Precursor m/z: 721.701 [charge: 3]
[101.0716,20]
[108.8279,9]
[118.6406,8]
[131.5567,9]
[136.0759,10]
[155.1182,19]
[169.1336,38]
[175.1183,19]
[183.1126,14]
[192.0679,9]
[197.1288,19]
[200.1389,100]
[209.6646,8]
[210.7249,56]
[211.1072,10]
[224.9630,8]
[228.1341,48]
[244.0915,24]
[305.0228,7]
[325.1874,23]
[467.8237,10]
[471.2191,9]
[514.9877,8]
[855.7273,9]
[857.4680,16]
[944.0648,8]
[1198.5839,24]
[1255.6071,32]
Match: NLDAGLPVQGPEDSTLHMIR (fairly high)
Modified residues: none; Chemical formula: C92H151N27O31S; Theoretical neutral mass: 2162.0790 Da; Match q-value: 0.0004; Protein's organism: Bacillus subtilis; Observed mass: 2162.081 Da; Residues the ladder does not order: N1-L2, D3-G5, L6-Q9, P11-D13, S14-I19
Fragment annotation:
[101.0716,20] imm(Q)
[108.8279,9] ?
[118.6406,8] ?
[131.5567,9] ?
[136.0759,10] ?
[155.1182,19] ?
[169.1336,38] PV-CO internal
[175.1183,19] y1
[183.1126,14] ?
[192.0679,9] ?
[197.1288,19] PV internal
[200.1389,100] a2
[209.6646,8] ?
[210.7249,56] ?
[211.1072,10] b2-NH3
[224.9630,8] ?
[228.1341,48] b2
[244.0915,24] DAG internal
[305.0228,7] ?
[325.1874,23] PVQ internal
[467.8237,10] ?
[471.2191,9] b5
[514.9877,8] ?
[855.7273,9] ?
[857.4680,16] y7
[944.0648,8] ?
[1198.5839,24] y10
[1255.6071,32] y11

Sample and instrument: Derived from Bacillus subtilis subsp. subtilis str. 168. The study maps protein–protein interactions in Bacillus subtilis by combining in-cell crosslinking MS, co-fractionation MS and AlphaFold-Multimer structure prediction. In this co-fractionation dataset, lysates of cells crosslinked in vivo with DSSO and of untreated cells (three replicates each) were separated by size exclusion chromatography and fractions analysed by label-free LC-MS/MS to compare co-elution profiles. Sample conditions: strain: 168. The proteins underwent trypsin digestion. Instrument: Q Exactive.